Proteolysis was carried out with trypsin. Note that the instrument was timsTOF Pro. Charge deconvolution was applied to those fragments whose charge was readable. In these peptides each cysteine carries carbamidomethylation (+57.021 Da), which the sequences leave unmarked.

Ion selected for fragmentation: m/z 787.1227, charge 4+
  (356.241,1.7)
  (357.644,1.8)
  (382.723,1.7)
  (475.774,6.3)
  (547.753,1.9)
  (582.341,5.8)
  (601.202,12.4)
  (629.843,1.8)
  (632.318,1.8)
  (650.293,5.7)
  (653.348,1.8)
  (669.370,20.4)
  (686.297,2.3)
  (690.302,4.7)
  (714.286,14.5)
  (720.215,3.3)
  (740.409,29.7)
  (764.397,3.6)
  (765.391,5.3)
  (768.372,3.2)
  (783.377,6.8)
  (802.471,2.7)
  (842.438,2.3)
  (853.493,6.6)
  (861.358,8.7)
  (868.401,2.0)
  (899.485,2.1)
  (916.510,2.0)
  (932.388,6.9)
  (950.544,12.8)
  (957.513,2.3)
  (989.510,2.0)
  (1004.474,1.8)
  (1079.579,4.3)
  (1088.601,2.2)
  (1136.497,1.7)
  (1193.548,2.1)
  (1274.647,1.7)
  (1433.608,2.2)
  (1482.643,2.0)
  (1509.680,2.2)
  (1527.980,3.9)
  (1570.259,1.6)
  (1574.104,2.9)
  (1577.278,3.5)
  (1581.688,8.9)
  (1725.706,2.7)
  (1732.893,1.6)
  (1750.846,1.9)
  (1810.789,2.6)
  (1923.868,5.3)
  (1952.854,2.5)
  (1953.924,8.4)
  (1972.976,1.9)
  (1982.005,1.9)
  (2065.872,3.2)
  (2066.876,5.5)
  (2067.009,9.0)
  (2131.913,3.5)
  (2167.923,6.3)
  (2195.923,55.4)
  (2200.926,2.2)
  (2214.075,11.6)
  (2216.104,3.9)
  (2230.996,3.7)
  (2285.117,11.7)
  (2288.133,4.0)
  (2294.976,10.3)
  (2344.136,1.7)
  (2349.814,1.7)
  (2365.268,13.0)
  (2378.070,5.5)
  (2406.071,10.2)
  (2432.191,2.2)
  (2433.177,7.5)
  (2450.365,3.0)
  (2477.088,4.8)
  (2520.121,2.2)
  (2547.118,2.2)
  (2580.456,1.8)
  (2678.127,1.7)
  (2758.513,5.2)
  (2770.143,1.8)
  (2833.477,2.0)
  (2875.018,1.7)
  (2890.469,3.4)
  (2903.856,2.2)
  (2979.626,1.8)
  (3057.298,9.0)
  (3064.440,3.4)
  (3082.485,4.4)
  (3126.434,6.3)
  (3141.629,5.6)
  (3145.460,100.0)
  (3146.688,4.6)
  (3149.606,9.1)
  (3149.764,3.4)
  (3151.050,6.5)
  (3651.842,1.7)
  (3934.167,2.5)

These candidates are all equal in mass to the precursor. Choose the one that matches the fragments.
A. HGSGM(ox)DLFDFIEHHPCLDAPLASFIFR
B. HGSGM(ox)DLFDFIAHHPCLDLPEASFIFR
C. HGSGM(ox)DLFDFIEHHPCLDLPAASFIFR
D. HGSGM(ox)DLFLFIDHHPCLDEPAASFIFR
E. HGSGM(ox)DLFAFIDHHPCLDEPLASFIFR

Answer: E

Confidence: 0.99
Fragment ions: b7^2 at 357.644; y8^2 at 475.774; y4 at 582.341; b6 at 601.202; y5 at 669.370; b7 at 714.286; y6 at 740.409; y7 at 853.493; b8 at 861.358; b9 at 932.388; y8 at 950.544; y9 at 1079.579; b14 at 1581.688; y16 at 1953.924; b18 at 2066.876; y17 at 2067.009; b19-64 at 2131.913; a19 at 2167.923; b19 at 2195.923; y18 at 2214.075; y19 at 2285.117; a21 at 2378.070; b21 at 2406.071; y20 at 2432.191; b22 at 2477.088; parent at 3145.460